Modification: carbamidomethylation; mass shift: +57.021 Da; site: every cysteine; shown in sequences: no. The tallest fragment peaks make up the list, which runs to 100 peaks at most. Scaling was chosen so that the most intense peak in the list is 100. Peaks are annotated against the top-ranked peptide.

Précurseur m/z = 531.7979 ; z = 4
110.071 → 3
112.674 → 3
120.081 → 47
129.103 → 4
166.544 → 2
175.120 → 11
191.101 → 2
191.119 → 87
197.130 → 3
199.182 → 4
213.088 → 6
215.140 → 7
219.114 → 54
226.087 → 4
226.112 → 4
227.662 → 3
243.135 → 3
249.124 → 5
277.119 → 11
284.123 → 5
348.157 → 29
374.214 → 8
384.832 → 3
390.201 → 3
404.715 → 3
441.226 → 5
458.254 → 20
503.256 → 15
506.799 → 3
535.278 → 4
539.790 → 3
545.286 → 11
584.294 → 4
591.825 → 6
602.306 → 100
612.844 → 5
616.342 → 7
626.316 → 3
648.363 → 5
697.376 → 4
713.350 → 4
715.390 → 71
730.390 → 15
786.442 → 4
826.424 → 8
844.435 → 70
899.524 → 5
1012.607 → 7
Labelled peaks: {"H immonium": 110.071, "y1": 175.120, "a2": 199.182, "y3": 374.214, "y4": 503.256, "b8^2": 506.799, "b10^2": 612.844, "y5": 616.342, "b11^2": 648.363, "y6-NH3": 713.350, "y6": 730.390, "b6": 786.442, "b7": 899.524, "b8": 1012.607}
Suggested sequence: LIHKYMLLPDAVNLEQAR [good]
Mods: none
Mass error: +3.0 ppm
Backbone bonds with an ion: 10 of 17
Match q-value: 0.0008
Species: Pogona vitticeps
Residues whose order the peaks leave open: L1-M6, P9-D10, Q16-A17
Apparently also in the isolation window: AFELGSPWR (2+, m/z 531.77): b2 219.114, b3 348.157, y3 458.254, y4 545.286, y5 602.306, y6 715.390, y7 844.435

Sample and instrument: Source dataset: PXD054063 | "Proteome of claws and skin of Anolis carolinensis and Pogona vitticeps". Species listed for the study: Anolis carolinensis and Pogona vitticeps. Sample conditions: material: back skin. Proteins were cut into peptides with trypsin. The spectra come from Orbitrap Exploris 480, and fragmentation was by HCD.